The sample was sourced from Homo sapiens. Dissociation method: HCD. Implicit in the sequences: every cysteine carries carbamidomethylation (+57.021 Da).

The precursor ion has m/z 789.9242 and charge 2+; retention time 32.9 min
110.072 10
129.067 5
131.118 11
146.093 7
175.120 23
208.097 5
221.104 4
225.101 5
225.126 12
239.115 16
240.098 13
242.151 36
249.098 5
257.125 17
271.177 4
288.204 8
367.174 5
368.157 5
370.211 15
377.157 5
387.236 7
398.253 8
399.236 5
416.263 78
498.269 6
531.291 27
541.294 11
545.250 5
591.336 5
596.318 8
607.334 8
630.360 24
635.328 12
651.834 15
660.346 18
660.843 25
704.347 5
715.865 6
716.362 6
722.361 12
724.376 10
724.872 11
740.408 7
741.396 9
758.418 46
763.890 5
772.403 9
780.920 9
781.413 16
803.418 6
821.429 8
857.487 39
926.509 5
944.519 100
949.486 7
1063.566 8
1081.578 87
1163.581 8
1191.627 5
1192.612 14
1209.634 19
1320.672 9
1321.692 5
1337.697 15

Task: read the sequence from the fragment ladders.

Charge 2+ and m/z 789.9242 put the neutral mass of the precursor at 1577.834 Da.

Starting from water plus a proton (19.018), the y series reads from the C-terminus:
y1 175.120: +156.102 = R
y2 288.204: +113.084 = L/I
y3 416.263: +128.059 = Q
y4 531.291: +115.028 = D
y5 630.360: +99.069 = V
y6 758.418: +128.058 = Q
y7 857.487: +99.069 = V
y8 944.519: +87.032 = S
y9 1081.578: +137.059 = H
y10 1209.634: +128.056 = Q
y11 1337.697: +128.063 = Q
From the end of the y ladder to the whole peptide (MH+): 241.14 = a gap (could be L/I + Q, in either order)

b series (read from the N-terminus; start 1.007, a proton):
b2 242.151: +241.144 = a gap (could be L/I + Q, in either order)
b3 370.211: +128.060 = Q
b4 498.269: +128.058 = Q
b5 635.328: +137.059 = H
b6 722.361: +87.033 = S
b7 821.429: +99.068 = V
b8 949.486: +128.057 = Q
b10 1163.581: +214.095 = a gap (could be D + V, in either order)
From the final b ion to the full peptide (MH+, water subtracted): 397.25 = an unread stretch

These steps get as far as [gap 241.144]QQHSVQVDQLR, leaving the gaps open. Mass does not tell L from I, so L stands for either.

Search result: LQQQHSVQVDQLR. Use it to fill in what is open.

241.144 = LQ (calculated 241.143)
Its calculated mass is 1577.827 Da, and the precursor gives 1577.834.

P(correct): 99%
Fragment assignments:
110.07 imm. H
175.12 y1
225.10 internal HS
225.13 b2-NH3
242.15 b2
257.13 internal QQ
271.18 y2-NH3
288.20 y2
370.21 b3
398.25 y3-H2O
399.24 y3-NH3
416.26 y3
498.27 b4
531.29 y4
541.29 y9²⁺
596.32 y10-H2O²⁺
607.33 a5
630.36 y5
635.33 b5
660.35 y11-H2O²⁺
660.84 y11-NH3²⁺
704.35 b6-H2O
722.36 b6
724.38 y12-H2O²⁺
724.87 y12-NH3²⁺
740.41 y6-H2O
741.40 y6-NH3
758.42 y6
780.92 precursor-H2O²⁺
781.41 precursor-NH3²⁺
803.42 b7-H2O
821.43 b7
857.49 y7
926.51 y8-H2O
944.52 y8
949.49 b8
1063.57 y9-H2O
1081.58 y9
1163.58 b10
1191.63 y10-H2O
1192.61 y10-NH3
1209.63 y10
1320.67 y11-NH3
1337.70 y11